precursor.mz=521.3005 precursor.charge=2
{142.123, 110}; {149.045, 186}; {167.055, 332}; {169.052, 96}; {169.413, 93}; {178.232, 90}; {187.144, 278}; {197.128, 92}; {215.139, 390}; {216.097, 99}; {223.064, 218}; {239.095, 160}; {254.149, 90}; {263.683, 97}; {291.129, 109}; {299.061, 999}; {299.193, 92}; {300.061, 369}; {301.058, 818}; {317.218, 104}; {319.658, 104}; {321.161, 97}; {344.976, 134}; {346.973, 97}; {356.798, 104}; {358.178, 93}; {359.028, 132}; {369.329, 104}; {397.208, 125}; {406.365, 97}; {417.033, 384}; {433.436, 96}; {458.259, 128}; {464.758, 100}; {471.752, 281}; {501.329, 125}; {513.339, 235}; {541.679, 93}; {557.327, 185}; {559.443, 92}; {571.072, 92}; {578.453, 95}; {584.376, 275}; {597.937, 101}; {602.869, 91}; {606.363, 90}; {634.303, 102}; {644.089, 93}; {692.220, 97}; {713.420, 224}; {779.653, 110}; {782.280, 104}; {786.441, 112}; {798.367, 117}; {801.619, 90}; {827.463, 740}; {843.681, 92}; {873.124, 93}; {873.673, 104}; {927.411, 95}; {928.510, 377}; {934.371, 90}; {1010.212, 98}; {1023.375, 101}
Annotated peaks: y3 (317.218) | y5 (513.339) | y6 (584.376) | y7 (713.420) | y8 (827.463) | y9 (928.510) | y9++ (464.758) | b2 (215.139) | b2-H2O (197.128) | a2 (187.144) | internal PVG (254.149) | internal EAPV (397.208)
Putative IDs: {"ITNEAPVGIK": "99%"}
Explained intensity: 27% | Cleavages seen: 6 of 9 | Measured neutral mass: 1040.586 Da | Order not shown by the fragments: P6-V7, G8-K10

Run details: Derived from Chlamydomonas reinhardtii. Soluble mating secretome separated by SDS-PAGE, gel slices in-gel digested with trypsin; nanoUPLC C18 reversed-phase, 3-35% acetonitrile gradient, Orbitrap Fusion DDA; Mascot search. The sample: material: soluble secretome of mating gametes; extract: SDS-PAGE gel slice, tryptic digest. Digested with trypsin. Instrument of acquisition: Orbitrap Fusion.